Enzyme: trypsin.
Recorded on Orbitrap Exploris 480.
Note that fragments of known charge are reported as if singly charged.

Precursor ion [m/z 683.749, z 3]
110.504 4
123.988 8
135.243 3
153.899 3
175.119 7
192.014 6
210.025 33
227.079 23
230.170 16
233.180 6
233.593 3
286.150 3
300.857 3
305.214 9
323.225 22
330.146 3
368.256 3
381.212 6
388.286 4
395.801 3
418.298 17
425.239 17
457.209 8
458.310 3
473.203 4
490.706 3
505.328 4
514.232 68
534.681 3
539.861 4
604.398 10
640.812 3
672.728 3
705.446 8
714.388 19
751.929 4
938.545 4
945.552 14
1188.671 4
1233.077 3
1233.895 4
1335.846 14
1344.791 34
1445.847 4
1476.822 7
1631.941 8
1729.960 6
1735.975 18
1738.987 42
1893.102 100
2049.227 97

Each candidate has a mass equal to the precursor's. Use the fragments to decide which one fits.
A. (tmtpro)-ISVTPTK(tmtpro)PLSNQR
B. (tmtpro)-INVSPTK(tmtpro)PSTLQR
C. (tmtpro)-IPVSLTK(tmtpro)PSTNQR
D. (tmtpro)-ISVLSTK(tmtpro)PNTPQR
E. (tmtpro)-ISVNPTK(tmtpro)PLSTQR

Chosen: A ((tmtpro)-ISVTPTK(tmtpro)PLSNQR). How many b and y ions does each candidate match? 10 for A, 3 for B, 3 for C, 6 for D and 6 for E.

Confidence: 99%
Labelled peaks: 175.119: y1 | 286.150: y2-NH3 | 305.214: tag ion | 418.298: b1 | 505.328: b2 | 604.398: b3 | 705.446: b4 | 714.388: y6 | 1335.846: b7 | 1344.791: y9 | 1445.847: y10 | 1631.941: y12 | 2049.227: p